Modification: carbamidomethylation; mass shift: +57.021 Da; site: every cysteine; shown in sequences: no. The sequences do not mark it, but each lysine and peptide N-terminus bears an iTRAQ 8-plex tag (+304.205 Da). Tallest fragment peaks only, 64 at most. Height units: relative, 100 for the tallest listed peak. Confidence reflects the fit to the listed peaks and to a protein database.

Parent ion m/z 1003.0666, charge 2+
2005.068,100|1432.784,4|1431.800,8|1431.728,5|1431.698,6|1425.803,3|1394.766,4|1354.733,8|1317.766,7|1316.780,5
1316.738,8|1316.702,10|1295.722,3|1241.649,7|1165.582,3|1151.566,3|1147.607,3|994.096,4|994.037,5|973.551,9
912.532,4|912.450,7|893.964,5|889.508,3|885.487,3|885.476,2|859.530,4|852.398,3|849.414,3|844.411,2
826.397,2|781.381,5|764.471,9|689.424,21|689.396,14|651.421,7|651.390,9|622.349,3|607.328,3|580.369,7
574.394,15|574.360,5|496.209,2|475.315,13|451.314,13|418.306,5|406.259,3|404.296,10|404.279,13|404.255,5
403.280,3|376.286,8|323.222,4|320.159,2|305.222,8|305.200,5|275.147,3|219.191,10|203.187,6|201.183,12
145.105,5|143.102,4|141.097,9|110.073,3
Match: VAVN(deam)GINMHIAEK - weak / VAVNGIN(deam)MHIAEK - very weak
Explained peaks, taking the likeliest candidate: imm. H (110.073) | a1 (376.286) | b1 (404.279) | y1 (451.314) | b2 (475.315) | b3 (574.394) | y2 (580.369) | y3 (651.390) | b4 (689.424) | y4 (764.471) | b6 (859.530) | b7 (973.551) | b9 (1241.649) | y9 (1316.738) | b10 (1354.733) | b11 (1425.803) | y10 (1431.728)

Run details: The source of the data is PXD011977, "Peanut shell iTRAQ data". The analysed material came from Arachis hypogaea. For digestion, trypsin was used. Acquired on TripleTOF 5600.